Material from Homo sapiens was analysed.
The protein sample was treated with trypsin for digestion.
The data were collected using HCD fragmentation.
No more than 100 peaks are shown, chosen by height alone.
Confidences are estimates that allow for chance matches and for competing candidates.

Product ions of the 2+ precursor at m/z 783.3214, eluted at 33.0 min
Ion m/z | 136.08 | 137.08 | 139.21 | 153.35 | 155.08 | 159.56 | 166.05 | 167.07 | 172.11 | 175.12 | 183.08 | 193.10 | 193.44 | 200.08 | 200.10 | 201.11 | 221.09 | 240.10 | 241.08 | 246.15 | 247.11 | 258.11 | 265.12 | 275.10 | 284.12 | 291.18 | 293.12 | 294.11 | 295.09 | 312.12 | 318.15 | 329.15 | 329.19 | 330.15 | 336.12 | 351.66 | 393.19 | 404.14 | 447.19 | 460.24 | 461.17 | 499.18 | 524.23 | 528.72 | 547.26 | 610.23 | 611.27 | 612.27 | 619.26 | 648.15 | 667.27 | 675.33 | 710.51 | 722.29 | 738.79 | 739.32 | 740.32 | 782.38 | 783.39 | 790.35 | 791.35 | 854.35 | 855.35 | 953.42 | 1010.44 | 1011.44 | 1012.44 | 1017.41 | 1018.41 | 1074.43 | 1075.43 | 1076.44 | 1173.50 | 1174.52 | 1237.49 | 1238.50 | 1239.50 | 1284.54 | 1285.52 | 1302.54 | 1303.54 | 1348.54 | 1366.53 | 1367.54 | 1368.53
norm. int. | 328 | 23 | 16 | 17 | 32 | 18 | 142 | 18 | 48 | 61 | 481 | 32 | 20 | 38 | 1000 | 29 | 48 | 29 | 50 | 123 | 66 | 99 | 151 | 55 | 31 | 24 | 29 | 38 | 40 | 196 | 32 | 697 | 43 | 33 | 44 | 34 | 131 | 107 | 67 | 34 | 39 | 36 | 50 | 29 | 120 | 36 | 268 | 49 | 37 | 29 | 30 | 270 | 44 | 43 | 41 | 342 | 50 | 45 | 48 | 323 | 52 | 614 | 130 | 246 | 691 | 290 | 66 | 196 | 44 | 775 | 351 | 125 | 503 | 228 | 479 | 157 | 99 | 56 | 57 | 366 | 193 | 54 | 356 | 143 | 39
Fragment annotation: 200.10 b2+, 1074.43 y9+, 329.15 b3+, 1010.44 y9-CH4SO+, 854.35 y7+, 1173.50 y10-CH4SO+, 183.08 b2-NH3+, 1237.49 y10+, 1302.54 y11-CH4SO+, 1366.53 y11+, 1075.43 y9+ 13C, 739.32 y6+, 136.08 immonium Y, 790.35 y7-CH4SO+, 1011.44 y9-CH4SO+ 13C, 675.33 y6-CH4SO+, 611.27 y5+, 953.42 y8-CH4SO+, 1017.41 y8+, 312.12 b3-NH3+, 1303.54 y11-CH4SO+ 13C, 1238.50 y10+ 13C, 265.12 internal EY-CO, 1367.54 y11+ 13C, 393.19 y3+, 855.35 y7+ 13C, 1076.44 y9+ 13C2, 246.15 y2+, 547.26 y5-CH4SO+, 258.11 internal QE, 1239.50 y10+ 13C2, 175.12 y1+, 275.10 internal EY-H2O, 1348.54 y11-H2O+, 791.35 y7-CH4SO+ 13C, 740.32 y6+ 13C, 524.23 y4+, 612.27 y5+ 13C, 172.11 a2+, 221.09 internal YG, 1018.41 y8+ 13C, 336.12 internal GYD, 722.29 y6-NH3+, 738.79 y12-H2O++, 1368.53 y11+ 13C2, 619.26 y10++, 499.18 internal YGYD, 460.24 y4-CH4SO+, 330.15 b3+ 13C, 193.10 internal YG-CO, 528.72 y9-H2O++, 240.10 internal QE-H2O, 201.11 b2+ 13C, 293.12 internal EY, 137.08 immonium Y 13C
Possible identities: {"AQEYGYDQSMM(+15.99)AR": "95%"}
Precursor error: -0.2 ppm
Observed mass: 1564.628 Da
Order not fixed by the main ion series: A1-Q2